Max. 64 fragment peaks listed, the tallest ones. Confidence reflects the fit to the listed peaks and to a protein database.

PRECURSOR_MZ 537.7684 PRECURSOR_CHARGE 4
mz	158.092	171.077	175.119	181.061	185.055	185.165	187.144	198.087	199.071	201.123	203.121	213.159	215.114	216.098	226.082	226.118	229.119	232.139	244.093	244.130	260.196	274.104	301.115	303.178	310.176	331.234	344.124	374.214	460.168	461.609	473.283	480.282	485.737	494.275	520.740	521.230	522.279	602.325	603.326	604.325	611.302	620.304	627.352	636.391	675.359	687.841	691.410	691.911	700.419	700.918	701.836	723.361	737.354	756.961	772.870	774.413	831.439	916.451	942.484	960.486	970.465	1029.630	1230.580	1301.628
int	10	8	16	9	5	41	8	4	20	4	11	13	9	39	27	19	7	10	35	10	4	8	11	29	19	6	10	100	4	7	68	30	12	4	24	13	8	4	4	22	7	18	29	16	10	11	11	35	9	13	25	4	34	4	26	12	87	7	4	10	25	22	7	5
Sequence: DKPMLSSHLTEYAAMVAAGR (near certain, 99%)
Mods: none
Formula: C92H150N26O29S2
Mass error: -2.7 ppm
Share of listed intensity explained: 37%
Bond coverage: 10 of 19
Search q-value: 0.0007
Source protein: Angiotensin-converting enzyme (NEMVEDRAFT_v1g240958, A7RVF2)
Residues the ladder does not order: D1-K2, P3-E11
Fragment matches: y1-NH3 158.092, y1 175.119, y2-NH3 215.114, b2-H2O 226.118, y2 232.139, b2 244.130, y3 303.178, y4 374.214, y5 473.283, y6 604.325, b11-H2O^2+ 611.302, b11^2+ 620.304, y7 675.359, b12^2+ 701.836, b13^2+ 737.354, b14^2+ 772.870

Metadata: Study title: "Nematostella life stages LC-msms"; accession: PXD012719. Species: Nematostella vectensis. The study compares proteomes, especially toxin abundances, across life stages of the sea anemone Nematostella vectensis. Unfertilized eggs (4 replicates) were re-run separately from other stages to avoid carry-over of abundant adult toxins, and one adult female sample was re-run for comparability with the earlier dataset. The protein sample was treated with trypsin for digestion. Acquisition: HCD on Q Exactive.